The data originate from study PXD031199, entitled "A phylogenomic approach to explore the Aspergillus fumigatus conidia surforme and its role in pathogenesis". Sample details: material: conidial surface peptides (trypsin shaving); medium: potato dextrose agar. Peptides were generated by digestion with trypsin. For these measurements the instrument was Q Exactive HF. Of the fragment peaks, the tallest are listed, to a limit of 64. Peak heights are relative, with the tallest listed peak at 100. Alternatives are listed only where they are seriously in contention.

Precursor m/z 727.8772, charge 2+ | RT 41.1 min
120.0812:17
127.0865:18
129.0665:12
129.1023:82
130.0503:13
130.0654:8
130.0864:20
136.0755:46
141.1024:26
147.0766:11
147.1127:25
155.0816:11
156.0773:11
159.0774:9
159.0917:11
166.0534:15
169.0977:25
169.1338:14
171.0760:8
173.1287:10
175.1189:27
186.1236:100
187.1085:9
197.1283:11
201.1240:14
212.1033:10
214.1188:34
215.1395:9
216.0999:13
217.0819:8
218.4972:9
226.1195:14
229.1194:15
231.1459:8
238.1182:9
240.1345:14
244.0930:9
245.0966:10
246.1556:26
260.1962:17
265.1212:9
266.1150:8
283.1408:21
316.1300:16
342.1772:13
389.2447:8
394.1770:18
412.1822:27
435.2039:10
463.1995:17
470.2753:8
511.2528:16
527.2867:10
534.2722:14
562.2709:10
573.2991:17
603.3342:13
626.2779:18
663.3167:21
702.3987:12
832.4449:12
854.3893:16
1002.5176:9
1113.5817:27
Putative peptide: NVQPGQEVDVEIK [0.99]
Modified residues: none
Formula: C62H103N17O23
Error: -1.0 ppm
Intensity explained: 39%
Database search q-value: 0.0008
Observed mass: 1453.740 Da
Cleavage: one end was not made by the enzyme
Order taken from the database: N1-V2, P4-E7, D9-V10
Explained peaks: y1 at 147.11, y2 at 260.20, y3 at 389.24, y5 at 603.33, y6 at 702.40, y10 at 1113.58, b2 at 214.12, b3 at 342.18, y1-H2O at 129.10, y1-NH3 at 130.09, a2 at 186.12, int. QPG at 283.14, int. PGQE at 412.18, int. PGQEV at 511.25, int. PGQEVD at 626.28